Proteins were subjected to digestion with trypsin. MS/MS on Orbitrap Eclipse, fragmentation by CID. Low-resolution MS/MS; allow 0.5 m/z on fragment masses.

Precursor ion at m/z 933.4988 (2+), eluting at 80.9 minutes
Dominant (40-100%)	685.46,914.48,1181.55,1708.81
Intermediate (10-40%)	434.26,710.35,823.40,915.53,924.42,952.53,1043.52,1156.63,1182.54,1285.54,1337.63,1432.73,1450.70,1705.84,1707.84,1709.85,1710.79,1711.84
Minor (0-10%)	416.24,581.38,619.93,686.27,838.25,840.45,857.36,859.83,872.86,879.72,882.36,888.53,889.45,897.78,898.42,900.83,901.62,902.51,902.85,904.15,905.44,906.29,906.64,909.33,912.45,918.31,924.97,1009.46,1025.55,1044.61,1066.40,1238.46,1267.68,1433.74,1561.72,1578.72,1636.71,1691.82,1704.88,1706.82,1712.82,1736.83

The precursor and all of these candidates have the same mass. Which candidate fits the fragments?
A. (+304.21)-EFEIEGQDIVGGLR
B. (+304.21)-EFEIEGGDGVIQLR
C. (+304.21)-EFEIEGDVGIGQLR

B
In terms of matched b and y ions, the counts are 14 for A, 21 for B and 16 for C.

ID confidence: very high
Peak labels: 416.24: y3, 685.46: y6, 857.36: y8, 914.48: y9, 1043.52: y10, 1156.63: y11, 1285.54: y12, 1432.73: y13, 434.26: b1, 581.38: b2, 710.35: b3, 823.40: b4, 952.53: b5, 1009.46: b6, 1066.40: b7, 1181.55: b8, 1238.46: b9, 1337.63: b10, 1450.70: b11, 1578.72: b12, 1691.82: b13, 840.45: y8-NH3, 1025.55: y10-H2O, 1267.68: y12-H2O, 1561.72: b12-NH3, 686.27: y6 iso1, 915.53: y9 iso1, 1044.61: y10 iso1, 1182.54: b8 iso1